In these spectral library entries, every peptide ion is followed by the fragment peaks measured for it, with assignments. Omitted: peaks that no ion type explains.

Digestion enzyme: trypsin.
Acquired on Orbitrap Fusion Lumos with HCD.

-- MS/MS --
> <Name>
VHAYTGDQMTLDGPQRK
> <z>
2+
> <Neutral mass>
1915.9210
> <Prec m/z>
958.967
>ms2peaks
110.072 0.203 immonium H
129.103 0.354 y1-18
136.076 0.152 immonium Y
209.140 0.186 a2
237.136 0.857 b2
308.173 0.598 b3
471.236 0.130 b4
585.350 1.000 y5
744.325 0.122 b7
840.905 0.231 y15^2
909.436 0.256 y16^2
914.502 0.127 y8
1045.545 0.228 y9
1332.610 0.142 b12
1345.663 0.145 y12
1446.708 0.146 y13
1447.718 0.152 y13 iso1
1680.803 0.129 y15
Posterior probability: 99%

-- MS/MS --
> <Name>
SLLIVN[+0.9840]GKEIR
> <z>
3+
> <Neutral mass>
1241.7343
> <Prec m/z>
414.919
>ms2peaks
86.097 0.381 immonium L/I
173.129 1.000 a2
175.120 0.063 y1
183.114 0.015 b2-18
185.166 0.132 int. IV-28
187.109 0.031 int. VN[+0.9840]-28
199.181 0.446 int. LL-28
201.124 0.162 b2
213.161 0.035 int. IV
215.104 0.020 int. VN[+0.9840]
227.177 0.185 int. LL
288.205 0.099 y2
301.686 0.068 y5^2
314.209 0.020 b3
350.195 0.015 y6-18^2
359.200 0.169 y6^2
399.729 0.029 y7-18^2
408.735 0.176 y7^2
417.248 0.037 y3
465.277 0.054 y8^2
521.819 0.044 y9^2
545.343 0.015 y4
602.366 0.129 y5
699.382 0.015 y6-18
700.369 0.028 y6-17
717.393 0.354 y6
798.450 0.017 y7-18
799.443 0.014 y7-17
816.461 0.280 y7
929.545 0.015 y8
Posterior probability: 99%

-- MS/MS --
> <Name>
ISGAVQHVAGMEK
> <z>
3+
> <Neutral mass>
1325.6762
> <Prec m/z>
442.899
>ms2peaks
110.072 0.384 immonium H
129.103 0.836 y1-18
130.087 0.317 y1-17
147.113 0.477 y1
173.129 0.990 a2
201.124 0.329 b2
216.099 0.501 int. SGA
228.135 0.287 int. GAV
240.135 0.136 b3-18
258.146 0.220 b3
276.156 0.161 y2
315.167 0.209 int. SGAV
365.194 0.189 int. VQH
441.220 0.168 y8-18^2
464.219 0.248 y4
499.759 0.223 y9^2
535.257 0.515 y5
563.789 0.482 y11^2
607.305 1.000 y12^2
634.324 0.384 y6
771.383 0.703 y7
882.417 0.225 y8-17
899.441 0.282 y8
Posterior probability: 99%